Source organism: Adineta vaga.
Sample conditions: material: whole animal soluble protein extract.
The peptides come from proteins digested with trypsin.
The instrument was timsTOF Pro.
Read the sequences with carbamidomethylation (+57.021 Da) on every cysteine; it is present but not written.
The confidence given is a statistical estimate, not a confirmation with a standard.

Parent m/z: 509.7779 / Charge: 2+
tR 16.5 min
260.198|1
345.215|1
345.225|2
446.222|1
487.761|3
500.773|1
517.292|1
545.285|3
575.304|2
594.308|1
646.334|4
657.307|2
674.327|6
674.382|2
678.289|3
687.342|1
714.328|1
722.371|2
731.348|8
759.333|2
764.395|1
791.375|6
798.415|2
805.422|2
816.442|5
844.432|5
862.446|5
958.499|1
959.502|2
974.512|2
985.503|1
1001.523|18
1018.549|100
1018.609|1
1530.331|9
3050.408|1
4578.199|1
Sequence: RGMTVEGLR
Confidence: 0.99
Molecular formula: C41H75N15O13S; Calculated monoisotopic mass: 1017.5389 Da; Mass error: +2.3 ppm; Explained intensity: 70%; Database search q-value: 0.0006; Observed mass: 1017.541 Da
Fragment ions: 345.23 = y3, 674.38 = y6, 805.42 = y7, 862.45 = y8, 446.22 = b4, 545.29 = b5, 674.33 = b6, 731.35 = b7, 844.43 = b8, 657.31 = b6-NH3, 714.33 = b7-NH3, 517.29 = a5, 646.33 = a6, 816.44 = a8, 500.77 = precursor-H2O 2+, 1018.55 = precursor